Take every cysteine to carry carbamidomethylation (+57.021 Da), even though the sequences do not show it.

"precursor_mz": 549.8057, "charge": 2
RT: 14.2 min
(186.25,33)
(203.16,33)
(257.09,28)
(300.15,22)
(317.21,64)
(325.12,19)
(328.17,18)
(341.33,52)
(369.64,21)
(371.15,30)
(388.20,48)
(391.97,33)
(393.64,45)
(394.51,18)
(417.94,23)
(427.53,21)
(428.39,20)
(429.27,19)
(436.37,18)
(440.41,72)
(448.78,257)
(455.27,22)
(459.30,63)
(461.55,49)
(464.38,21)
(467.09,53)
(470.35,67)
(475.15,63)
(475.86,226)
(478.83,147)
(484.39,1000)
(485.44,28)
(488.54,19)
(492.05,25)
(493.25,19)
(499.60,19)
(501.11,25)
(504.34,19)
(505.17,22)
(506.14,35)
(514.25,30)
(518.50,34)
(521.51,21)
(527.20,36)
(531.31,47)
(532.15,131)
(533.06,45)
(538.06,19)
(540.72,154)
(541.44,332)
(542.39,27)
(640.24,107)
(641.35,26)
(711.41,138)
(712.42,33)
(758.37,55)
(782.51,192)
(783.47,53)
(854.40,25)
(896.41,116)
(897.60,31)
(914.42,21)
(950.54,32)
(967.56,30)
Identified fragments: y2 +AL 203.16, y3 +N 317.21, y4 +A 388.20, y5 +A 459.30, y9 758.37, y10 +R 914.42, b3 +ALR 341.33, b5 +GG 455.27, b7 +GQ 640.24, b8 +A 711.41, b9 +A 782.51, b10 +N 896.41, b10(2+) 448.78, b11 +A 967.56, b11(2+) 484.39, y3-NH3 300.15, b11-NH3 950.54, prec-H2O(2+) 540.72, b7+i 641.35, b8+i 712.42, b9+i 783.47, b10+i 897.60
Sequence: ALRGGGQAANAL
Assignment confidence: confident
Next best: none
Modifications: none
Formula: C45H79N17O15
Mass error: +2.4 ppm
Backbone bonds with an ion: 8 of 11
Protein: IgGFc-binding protein (FCGBP, Q9Y6R7)
Protein positions: 1015-1026
Protein's organism: Homo sapiens
Residues whose order the peaks leave open: A1-L2, G6-Q7

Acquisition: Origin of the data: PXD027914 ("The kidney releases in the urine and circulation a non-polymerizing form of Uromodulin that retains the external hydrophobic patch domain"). Sample from Homo sapiens. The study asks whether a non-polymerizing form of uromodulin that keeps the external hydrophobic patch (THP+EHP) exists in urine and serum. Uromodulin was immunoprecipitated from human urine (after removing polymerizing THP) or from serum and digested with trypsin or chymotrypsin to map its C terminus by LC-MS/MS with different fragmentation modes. Immunoprecipitation with anti-THP+EHP antibody; urea denaturation, TCEP reduction, chloroacetamide alkylation, PNGase F deglycosylation, trypsin/LysC or chymotrypsin digestion, C18 cleanup; Orbitrap Fusion Lumos (CID or EThcD) or Exploris 480 with FAIMS. Sample details: method: Orbitrap Fusion Lumos, chymotrypsin digest, CID. Proteolysis: chymotrypsin. Fragment ions were generated by CID. Fragment tolerance: 0.5 m/z.